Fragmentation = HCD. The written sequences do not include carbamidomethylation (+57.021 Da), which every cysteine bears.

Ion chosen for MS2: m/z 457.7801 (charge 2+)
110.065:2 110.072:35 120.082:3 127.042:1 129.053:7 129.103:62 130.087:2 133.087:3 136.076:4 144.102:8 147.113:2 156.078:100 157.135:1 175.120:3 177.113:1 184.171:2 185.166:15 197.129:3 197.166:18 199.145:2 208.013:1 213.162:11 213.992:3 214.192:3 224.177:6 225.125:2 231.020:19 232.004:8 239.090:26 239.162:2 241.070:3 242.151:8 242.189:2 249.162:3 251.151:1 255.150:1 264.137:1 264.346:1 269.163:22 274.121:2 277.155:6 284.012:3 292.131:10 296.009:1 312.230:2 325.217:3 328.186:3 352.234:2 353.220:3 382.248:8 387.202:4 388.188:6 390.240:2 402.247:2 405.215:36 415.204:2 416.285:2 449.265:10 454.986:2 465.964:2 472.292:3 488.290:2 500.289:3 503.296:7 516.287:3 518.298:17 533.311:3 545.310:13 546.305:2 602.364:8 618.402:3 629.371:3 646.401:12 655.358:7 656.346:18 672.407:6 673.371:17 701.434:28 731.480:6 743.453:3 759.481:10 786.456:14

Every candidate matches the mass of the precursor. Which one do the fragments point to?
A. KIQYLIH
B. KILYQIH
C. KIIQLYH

Answer: A

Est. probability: 99%
Labelled peaks: 156.08 is y1, 405.22 is internal-IQY, 110.07 is imm. H, 269.16 is y2, 656.35 is y5-NH3, 518.30 is internal-IQYL, 673.37 is y5, 786.46 is y6, 545.31 is y4, 646.40 is b5, 292.13 is internal-QY, 449.27 is precursor-NH3^2+, 759.48 is b6, 242.15 is internal-IQ, 382.25 is y3, 224.18 is b2-H2O, 277.16 is internal-YL, 136.08 is imm. Y, 629.37 is b5-NH3, 618.40 is a5, 516.29 is b4-NH3, 353.22 is b3-NH3, 249.16 is internal-YL-CO, 214.19 is a2, 533.31 is b4, 352.23 is b3-H2O, 390.24 is internal-YLI, 242.19 is b2, 251.15 is y2-H2O, 264.14 is internal-QY-CO